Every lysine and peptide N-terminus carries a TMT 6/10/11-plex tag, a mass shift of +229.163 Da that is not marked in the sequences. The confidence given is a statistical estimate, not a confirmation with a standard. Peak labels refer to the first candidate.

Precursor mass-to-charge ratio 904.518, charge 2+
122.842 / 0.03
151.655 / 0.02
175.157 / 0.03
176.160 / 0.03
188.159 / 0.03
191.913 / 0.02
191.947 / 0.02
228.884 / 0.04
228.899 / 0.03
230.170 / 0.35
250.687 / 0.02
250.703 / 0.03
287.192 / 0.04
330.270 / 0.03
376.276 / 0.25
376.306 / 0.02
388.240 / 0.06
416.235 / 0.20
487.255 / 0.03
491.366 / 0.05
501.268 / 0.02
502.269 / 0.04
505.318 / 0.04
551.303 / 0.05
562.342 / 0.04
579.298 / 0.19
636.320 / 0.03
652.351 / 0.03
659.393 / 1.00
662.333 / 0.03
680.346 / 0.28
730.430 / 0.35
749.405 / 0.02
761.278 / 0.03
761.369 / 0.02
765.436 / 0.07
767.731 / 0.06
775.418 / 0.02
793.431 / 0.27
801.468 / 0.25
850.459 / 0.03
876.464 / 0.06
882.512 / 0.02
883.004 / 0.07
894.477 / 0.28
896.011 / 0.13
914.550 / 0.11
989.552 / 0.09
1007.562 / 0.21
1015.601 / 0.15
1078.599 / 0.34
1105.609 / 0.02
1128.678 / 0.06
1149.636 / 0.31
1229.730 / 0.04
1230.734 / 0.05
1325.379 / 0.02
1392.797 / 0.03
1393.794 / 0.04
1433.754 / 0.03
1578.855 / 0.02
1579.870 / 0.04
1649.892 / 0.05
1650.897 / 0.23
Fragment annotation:
mz,ion
230.17,whole tag
287.19,b1
376.28,y1
388.24,a2
416.24,b2
505.32,y2
551.30,a3
562.34,y3
579.30,b3
652.35,a4
659.39,y4
662.33,b4-H2O
680.35,b4
730.43,y5
765.44,a5
775.42,b5-H2O
793.43,b5
801.47,y6
876.46,b6-H2O
894.48,b6
914.55,y7
989.55,b7-H2O
1007.56,b7
1015.60,y8
1078.60,b8
1128.68,y9
1149.64,b9
1229.73,y10
1230.73,y10 13C
1392.80,y11
1393.79,y11 13C
Match: GEYTITLAAPGEK, secure
Modified residues: only the fixed ones | Theoretical neutral mass: 1807.0133 Da | Intensity explained: 80% | Bonds covered: 12 of 12 | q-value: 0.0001 | Protein match: Mannitol-1-phosphate 5-dehydrogenase (mtlD, A0A1Y0DWW7) | Taxon: Lacticaseibacillus rhamnosus | Neutral mass: 1807.021 Da | Order taken from the database: none

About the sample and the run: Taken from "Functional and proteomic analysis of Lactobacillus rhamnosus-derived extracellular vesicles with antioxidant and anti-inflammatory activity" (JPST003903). Organism: Lacticaseibacillus rhamnosus. Conditions of this sample: strain: BS-Pro-8 (KCTC 15876BP); material: bacterial vesicles (extracellular vesicles and cell-derived vesicles, pooled); method: TMT 6-plex, nano-LC C18, Orbitrap Exploris 480; tmt channels: extracellular vesicles and cell-derived vesicles. Proteolysis: trypsin. Method used for fragmentation: HCD.